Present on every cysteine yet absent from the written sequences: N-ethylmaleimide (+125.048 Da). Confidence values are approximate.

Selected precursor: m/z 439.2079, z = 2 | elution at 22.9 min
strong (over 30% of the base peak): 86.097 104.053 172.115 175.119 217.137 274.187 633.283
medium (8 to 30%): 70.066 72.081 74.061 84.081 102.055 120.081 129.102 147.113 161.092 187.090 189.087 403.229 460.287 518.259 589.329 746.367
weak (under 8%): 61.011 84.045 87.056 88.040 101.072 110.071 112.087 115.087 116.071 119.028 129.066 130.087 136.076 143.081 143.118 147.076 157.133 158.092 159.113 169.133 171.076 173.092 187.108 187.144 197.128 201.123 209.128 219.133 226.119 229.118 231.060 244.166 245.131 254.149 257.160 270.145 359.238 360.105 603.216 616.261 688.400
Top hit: MIDDEVR - 99%
Modified residues: none | Elemental formula: C35H60N10O14S | Calculated mass: 876.4011 Da | Taxon: Rattus norvegicus | Precursor neutral mass: 876.401 Da | Residues the ladder does not order: none
Identified fragments: 217.137 is a2 | 633.283 is y5 | 104.053 is M immonium | 86.097 is L/I immonium | 274.187 is y2 | 175.119 is y1 | 72.081 is V immonium | 403.229 is y3 | 518.259 is y4 | 746.367 is y6 | 102.055 is E immonium | 360.105 is internal DDE | 245.131 is b2 | 84.045 is E-H2O immonium | 158.092 is y1-NH3 | 257.160 is y2-NH3 | 201.123 is internal ID-CO | 616.261 is y5-NH3 | 112.087 is R-NH3 immonium | 88.040 is D immonium | 229.118 is internal ID | 231.060 is internal DD

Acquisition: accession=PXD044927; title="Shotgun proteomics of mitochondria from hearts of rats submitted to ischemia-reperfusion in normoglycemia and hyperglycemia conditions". The sample was sourced from Rattus norvegicus. Study of how hyperglycemia affects heart sensitivity to ischemia-reperfusion. Isolated rat hearts were perfused ex vivo with normoglycemic or hyperglycemic Krebs-Henseleit buffer and submitted to ischemia-reperfusion, and cardiac mitochondria were analysed by label-free shotgun proteomics. Experimental condition: material: cardiac mitochondria; treatment: ex vivo ischemia-reperfusion; medium: hyperglycemic Krebs-Henseleit buffer. Proteins were subjected to digestion with trypsin. These spectra were measured on Q Exactive HF.